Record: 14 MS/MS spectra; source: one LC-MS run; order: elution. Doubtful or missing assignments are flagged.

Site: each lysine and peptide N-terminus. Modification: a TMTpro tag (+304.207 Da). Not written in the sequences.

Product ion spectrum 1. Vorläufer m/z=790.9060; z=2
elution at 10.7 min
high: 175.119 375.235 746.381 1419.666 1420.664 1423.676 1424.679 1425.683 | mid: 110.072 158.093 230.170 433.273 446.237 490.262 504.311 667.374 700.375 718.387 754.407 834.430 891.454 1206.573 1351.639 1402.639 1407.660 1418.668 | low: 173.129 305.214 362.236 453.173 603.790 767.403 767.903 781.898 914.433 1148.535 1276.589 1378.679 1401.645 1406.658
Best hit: GAAYSHAEDSIR
Confidence: 99%
PTMs: only the fixed ones
Molecular formula: C61[13C]7H106N18[15N]2O23
Explained intensity: 44%
Protein's organism: Mus musculus
Peak labels:
375.235  y3+
175.119  y1+
754.407  b5+
110.072  Imm-H
504.311  b3+
1206.573  b9+
490.262  y4+
158.093  y1-NH3+
433.273  b2+
667.374  b4+
446.237  b6++
603.790  b9++
781.898  parent-H2O++
362.236  b1+
1148.535  y10+
305.214  cleaved tag
453.173  internal HAED
914.433  y8+

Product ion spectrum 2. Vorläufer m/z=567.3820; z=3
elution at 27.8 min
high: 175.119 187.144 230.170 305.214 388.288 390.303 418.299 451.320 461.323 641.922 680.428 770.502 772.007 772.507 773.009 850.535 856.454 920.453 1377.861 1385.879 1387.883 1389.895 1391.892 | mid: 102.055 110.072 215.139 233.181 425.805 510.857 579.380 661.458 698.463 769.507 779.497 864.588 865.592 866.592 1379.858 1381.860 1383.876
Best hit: IKAVTQK
Confidence: 95%
PTMs: only the fixed ones
Molecular formula: C59[13C]21H141N13[15N]6O19
Explained intensity: 28%
Peak labels:
680.428  y3+
451.320  y1+
418.299  b1+
305.214  cleaved tag
850.535  y5+
461.323  b3++
390.303  a1+
641.922  y6++
579.380  y2+
510.857  b4++
779.497  y4+
425.805  b2++

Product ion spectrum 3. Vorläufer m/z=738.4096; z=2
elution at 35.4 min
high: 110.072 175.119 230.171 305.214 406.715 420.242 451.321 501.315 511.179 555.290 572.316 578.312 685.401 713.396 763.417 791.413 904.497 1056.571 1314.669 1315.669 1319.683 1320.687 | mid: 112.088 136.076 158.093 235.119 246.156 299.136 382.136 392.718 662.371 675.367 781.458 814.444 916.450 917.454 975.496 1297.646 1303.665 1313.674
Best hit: DLEEIPSNVR
Confidence: 99%
PTMs: only the fixed ones
Molecular formula: C57[13C]7H107N15[15N]2O22
Explained intensity: 38%
Protein's organism: Mus musculus
Peak labels:
1056.571  y9+
175.119  y1+
791.413  b4+
685.401  y6+
763.417  a4+
555.290  y5-NH3+
572.316  y5+
420.242  b1+
904.497  b5+
305.214  cleaved tag
814.444  y7+
158.093  y1-NH3+
662.371  b3+
299.136  internal PSN
112.088  Imm-R-NH3

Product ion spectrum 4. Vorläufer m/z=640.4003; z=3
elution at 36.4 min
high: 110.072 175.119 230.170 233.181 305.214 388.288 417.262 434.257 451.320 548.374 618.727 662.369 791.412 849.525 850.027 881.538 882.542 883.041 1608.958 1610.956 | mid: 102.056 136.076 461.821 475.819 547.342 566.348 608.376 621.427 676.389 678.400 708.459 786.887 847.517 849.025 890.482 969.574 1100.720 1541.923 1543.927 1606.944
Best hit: GKGVFNSGLK
Confidence: 90%
PTMs: only the fixed ones
Molecular formula: C69[13C]21H150N16[15N]6O22
Explained intensity: 21%
Protein's organism: Mus musculus
Peak labels:
451.320  y1+
305.214  cleaved tag
678.400  b8++
708.459  y4+
969.574  y6+
621.427  y3+
475.819  b4++

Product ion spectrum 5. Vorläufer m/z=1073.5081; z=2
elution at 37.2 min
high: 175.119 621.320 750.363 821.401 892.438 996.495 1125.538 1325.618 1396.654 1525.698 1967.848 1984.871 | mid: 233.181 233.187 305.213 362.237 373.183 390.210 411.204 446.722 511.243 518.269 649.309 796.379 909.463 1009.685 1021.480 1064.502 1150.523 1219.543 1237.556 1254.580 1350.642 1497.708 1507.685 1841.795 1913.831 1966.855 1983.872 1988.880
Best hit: GGSDEAAEESLFMQSQR
Confidence: 99%
PTMs: only the fixed ones
Molecular formula: C82[13C]7H141N23[15N]2O34S
Explained intensity: 67%
Peak labels:
1525.698  y13+
996.495  y8+
621.320  b4+
1125.538  y9+
1396.654  y12+
175.119  y1+
821.401  b6+
750.363  b5+
892.438  b7+
1325.618  y11+
796.379  y6+
1021.480  b8+
390.210  y3+
1507.685  y13-H2O+
649.309  y5+
1150.523  b9+
1254.580  y10+
1237.556  b10+
518.269  y4+
1219.543  b10-H2O+
909.463  y7+
1064.502  parent-H2O++
373.183  y3-NH3+
362.237  b1+
305.213  cleaved tag
1350.642  b11+
1497.708  b12+

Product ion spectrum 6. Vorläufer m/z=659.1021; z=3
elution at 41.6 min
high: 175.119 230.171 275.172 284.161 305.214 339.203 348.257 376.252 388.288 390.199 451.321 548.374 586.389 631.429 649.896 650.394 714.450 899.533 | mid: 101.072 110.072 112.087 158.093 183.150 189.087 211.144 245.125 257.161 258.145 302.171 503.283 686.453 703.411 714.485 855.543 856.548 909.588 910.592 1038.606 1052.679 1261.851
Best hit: APLQPLAKPK
Confidence: 99%
PTMs: only the fixed ones
Molecular formula: C74[13C]21H162N16[15N]6O21
Explained intensity: 45%
Protein's organism: Mus musculus
Peak labels:
376.252  b1+
548.374  y2+
305.214  cleaved tag
714.450  b4+
451.321  y1+
586.389  b3+
631.429  y6++
348.257  a1+
339.203  internal PLQ
714.485  internal PLAK
101.072  Imm-Q
1261.851  y6+
686.453  a4+

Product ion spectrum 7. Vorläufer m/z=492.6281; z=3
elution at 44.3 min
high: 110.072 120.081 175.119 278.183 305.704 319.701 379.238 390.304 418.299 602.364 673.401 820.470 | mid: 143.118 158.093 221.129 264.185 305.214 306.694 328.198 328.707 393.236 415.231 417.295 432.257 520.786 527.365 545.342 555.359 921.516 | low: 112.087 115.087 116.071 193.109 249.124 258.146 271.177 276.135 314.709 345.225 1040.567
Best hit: LHTFAGLSGLR
Confidence: 99%
PTMs: only the fixed ones
Molecular formula: C61[13C]7H111N17[15N]2O17
Explained intensity: 86%
Peak labels:
110.072  Imm-H
418.299  b1+
673.401  y7+
278.183  b2++
319.701  b3-H2O++
602.364  y6+
820.470  y8+
175.119  y1+
390.304  a1+
120.081  Imm-F
328.707  b3++
221.129  internal TF-CO
555.359  b2+
432.257  y4+
921.516  y9+
305.214  cleaved tag
158.093  y1-NH3+
415.231  y4-NH3+
545.342  y5+
527.365  a2+
520.786  y10-H2O++
393.236  b4-H2O++
328.198  y3-NH3+
249.124  internal TF
258.146  internal GLS
345.225  y3+
1040.567  y10-H2O+
276.135  internal FAG
271.177  y2-NH3+
112.087  Imm-R-NH3

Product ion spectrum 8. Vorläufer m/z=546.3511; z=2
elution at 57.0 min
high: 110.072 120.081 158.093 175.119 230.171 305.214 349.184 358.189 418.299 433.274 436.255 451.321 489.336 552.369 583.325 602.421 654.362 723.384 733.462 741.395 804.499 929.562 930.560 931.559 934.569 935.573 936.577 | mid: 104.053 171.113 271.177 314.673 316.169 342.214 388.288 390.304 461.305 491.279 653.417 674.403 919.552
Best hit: LALMALR
Confidence: 99%
PTMs: only the fixed ones
Molecular formula: C43[13C]7H91N11[15N]2O11S
Explained intensity: 33%
Protein's organism: Mus musculus
Peak labels:
175.119  y1+
602.421  b3+
733.462  b4+
489.336  b2+
305.214  cleaved tag
418.299  b1+
158.093  y1-NH3+
804.499  b5+
316.169  internal ALM
271.177  y2-NH3+
674.403  y6+
104.053  Imm-M
390.304  a1+
342.214  y3-NH3+

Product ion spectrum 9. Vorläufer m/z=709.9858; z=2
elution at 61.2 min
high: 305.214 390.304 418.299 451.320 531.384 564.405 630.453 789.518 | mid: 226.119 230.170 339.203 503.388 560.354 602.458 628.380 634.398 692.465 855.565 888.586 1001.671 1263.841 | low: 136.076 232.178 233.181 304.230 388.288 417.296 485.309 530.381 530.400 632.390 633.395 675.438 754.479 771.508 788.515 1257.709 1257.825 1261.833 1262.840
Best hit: IIVPQLK
Confidence: 99%
PTMs: only the fixed ones
Molecular formula: C55[13C]14H121N11[15N]4O15
Explained intensity: 83%
Protein's organism: Mus musculus
Peak labels:
789.518  y4+
531.384  b2+
418.299  b1+
630.453  b3+
451.320  y1+
390.304  a1+
305.214  cleaved tag
564.405  y2+
888.586  y5+
226.119  internal PQ
602.458  a3+
339.203  internal PQL
503.388  a2+
855.565  b5+
1001.671  y6+
692.465  y3+
675.438  y3-NH3+
771.508  y4-H2O+

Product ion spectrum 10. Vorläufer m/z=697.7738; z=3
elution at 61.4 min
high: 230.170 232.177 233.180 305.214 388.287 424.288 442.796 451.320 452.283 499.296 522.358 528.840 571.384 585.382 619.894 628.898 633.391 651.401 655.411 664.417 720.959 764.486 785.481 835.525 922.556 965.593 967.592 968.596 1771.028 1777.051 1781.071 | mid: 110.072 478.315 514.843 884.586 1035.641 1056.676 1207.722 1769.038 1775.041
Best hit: FKATISALEAK
Confidence: 99%
PTMs: only the fixed ones
Molecular formula: C78[13C]21H166N16[15N]6O25
Explained intensity: 70%
Protein's organism: Mus musculus
Peak labels:
522.358  y2+
451.320  y1+
628.898  b6++
651.401  y3+
664.417  b7++
528.840  b4++
305.214  cleaved tag
922.556  y6+
764.486  y4+
452.283  b1+
585.382  b5++
619.894  b6-H2O++
835.525  y5+
785.481  b9++
655.411  b7-H2O++
424.288  a1+
720.959  b8++
442.796  b2++
633.391  y3-H2O+
1035.641  y7+
478.315  b3++
1056.676  b4+
884.586  b2+
1207.722  y9+

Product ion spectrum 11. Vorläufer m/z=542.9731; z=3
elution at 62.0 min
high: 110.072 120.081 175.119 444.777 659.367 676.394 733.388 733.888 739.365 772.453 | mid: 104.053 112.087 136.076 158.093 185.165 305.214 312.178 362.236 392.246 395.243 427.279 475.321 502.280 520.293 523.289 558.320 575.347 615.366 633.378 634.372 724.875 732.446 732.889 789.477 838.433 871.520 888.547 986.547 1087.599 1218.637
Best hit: SMTDVLTMLRR
Confidence: 99%
PTMs: only the fixed ones
Molecular formula: C62[13C]7H124N18[15N]2O20S2
Explained intensity: 72%
Peak labels:
739.365  b4+
175.119  y1+
444.777  y7++
659.367  y5-NH3+
676.394  y5+
772.453  y6-NH3+
112.087  Imm-R-NH3
838.433  b5+
392.246  b1+
523.289  b2+
871.520  y7-NH3+
1087.599  y9-NH3+
305.214  cleaved tag
558.320  y4-NH3+
789.477  y6+
104.053  Imm-M
395.243  y6++
427.279  y3-NH3+
986.547  y8-NH3+
502.280  internal TMLR
158.093  y1-NH3+
888.547  y7+
575.347  y4+
1218.637  y10-NH3+

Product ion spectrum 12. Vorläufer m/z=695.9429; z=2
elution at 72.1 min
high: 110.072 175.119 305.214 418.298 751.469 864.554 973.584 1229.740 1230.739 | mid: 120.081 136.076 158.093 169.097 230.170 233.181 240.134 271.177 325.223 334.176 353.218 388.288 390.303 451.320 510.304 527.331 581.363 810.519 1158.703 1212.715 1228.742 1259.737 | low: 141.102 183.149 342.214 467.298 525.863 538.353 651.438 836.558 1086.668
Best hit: IYLGLPAALR
Confidence: 50%
Other candidates: LYLGLPAALR (confidence 50%)
Peak labels, taking the likeliest candidate:
175.119  y1+
418.298  b1+
305.214  cleaved tag
973.584  y9+
751.469  b4+
864.554  b5+
240.134  internal PAA
510.304  y5-NH3+
390.303  a1+
527.331  y5+
581.363  b2+
810.519  y8+
158.093  y1-NH3+
334.176  internal YLG
353.218  internal LPAA
271.177  y2-NH3+
136.076  Imm-Y
342.214  y3-NH3+
836.558  a5+

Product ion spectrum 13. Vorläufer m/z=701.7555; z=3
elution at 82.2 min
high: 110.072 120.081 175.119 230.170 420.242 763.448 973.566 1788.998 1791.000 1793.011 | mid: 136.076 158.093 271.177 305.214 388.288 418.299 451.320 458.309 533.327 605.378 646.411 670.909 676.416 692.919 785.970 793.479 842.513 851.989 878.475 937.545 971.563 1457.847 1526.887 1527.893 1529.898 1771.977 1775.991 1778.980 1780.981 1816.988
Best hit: DLLFKDSAFGLLR
Confidence: 99%
PTMs: only the fixed ones
Molecular formula: C86[13C]14H161N19[15N]4O25
Explained intensity: 56%
Protein's organism: Mus musculus
Peak labels:
763.448  y7+
175.119  y1+
420.242  b1+
120.081  Imm-F
646.411  b3+
878.475  y8+
533.327  b2+
842.513  y12++
305.214  cleaved tag
851.989  b10++
670.909  b6++
793.479  b4+
605.378  y5+
158.093  y1-NH3+
458.309  y4+
676.416  y6+
1457.847  y10+
271.177  y2-NH3+
785.970  y11++

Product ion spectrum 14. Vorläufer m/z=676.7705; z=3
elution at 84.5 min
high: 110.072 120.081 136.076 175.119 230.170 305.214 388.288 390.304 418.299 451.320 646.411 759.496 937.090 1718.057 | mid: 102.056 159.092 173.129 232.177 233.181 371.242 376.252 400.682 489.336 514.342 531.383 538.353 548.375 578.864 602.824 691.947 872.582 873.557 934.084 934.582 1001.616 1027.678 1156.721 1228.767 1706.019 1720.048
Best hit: ILDLIESGKK
Confidence: 99%
PTMs: only the fixed ones
Molecular formula: C74[13C]21H165N15[15N]6O25
Explained intensity: 45%
Protein's organism: Mus musculus
Peak labels:
451.320  y1+
418.299  b1+
646.411  b3+
305.214  cleaved tag
390.304  a1+
759.496  b4+
872.582  b5+
531.383  b2+
1001.616  b6+
1156.721  y5+
1027.678  y4+
102.056  Imm-E
691.947  y7++
514.342  y4++
578.864  y5++

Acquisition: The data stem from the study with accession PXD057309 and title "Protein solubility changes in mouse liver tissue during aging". Organism(s): Mus musculus. The study examines how protein solubility changes in mouse liver with age, profiling soluble and insoluble (insolubilome) protein fractions. Liver tissue fractions from mice of different ages were TMT 18-plex labelled, pooled and fractionated, so each run holds all conditions. The sample: run type: fraction series; material: liver; fraction: 15. Peptides were generated by digestion with trypsin. Spectra were acquired by HCD fragmentation; the instrument was Orbitrap Exploris 480.